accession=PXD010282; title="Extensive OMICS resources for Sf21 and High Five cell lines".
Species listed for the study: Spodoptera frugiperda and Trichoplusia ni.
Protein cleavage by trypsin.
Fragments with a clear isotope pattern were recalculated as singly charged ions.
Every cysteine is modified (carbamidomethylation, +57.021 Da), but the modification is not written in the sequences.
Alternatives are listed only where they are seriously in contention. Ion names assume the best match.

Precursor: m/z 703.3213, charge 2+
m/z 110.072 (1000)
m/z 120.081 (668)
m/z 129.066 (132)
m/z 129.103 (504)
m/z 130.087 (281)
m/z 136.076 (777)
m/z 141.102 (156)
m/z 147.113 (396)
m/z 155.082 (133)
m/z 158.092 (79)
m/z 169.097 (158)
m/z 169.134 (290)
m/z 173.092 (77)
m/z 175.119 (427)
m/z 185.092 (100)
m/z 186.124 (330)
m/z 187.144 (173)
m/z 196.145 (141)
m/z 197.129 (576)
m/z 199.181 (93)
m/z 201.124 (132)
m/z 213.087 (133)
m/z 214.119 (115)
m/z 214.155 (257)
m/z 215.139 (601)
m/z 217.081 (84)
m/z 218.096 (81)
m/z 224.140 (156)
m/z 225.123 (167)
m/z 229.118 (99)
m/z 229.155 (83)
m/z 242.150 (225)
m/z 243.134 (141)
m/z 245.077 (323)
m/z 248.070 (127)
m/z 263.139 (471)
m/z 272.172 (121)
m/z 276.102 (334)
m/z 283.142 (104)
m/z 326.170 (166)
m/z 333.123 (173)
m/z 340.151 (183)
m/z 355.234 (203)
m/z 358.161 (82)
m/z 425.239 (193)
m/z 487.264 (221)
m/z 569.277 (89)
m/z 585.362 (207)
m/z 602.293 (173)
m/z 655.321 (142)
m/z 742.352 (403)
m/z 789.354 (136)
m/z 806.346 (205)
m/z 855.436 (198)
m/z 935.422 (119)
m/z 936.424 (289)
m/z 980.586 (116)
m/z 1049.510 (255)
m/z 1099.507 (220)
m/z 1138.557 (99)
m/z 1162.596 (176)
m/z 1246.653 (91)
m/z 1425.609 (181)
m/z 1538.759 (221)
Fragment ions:
* 136.076 = immonium Y
* 120.081 = immonium F
* 215.139 = a2
* 175.119 = y1
* 742.352 = y6-CH4SO
* 1099.507 = y9-CH4SO
* 806.346 = y6
* 855.436 = y7-CH4SO
* 340.151 = b3-H2O
* 225.123 = b2-H2O
* 655.321 = y5-CH4SO
* 243.134 = b2
* 358.161 = b3
* 158.092 = y1-NH3
Top candidate: EIDELSSFYM[Oxidation]R - 90%
Mods: oxidation on M10 | Calculated monoisotopic mass: 1404.6231 Da | Share of listed intensity explained: 29% | Cleavages seen: 4 of 10 | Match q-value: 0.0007 | Neutral mass: 1404.628 Da | Stretches of unproven order: E1-I2, E4-L5, S6-M10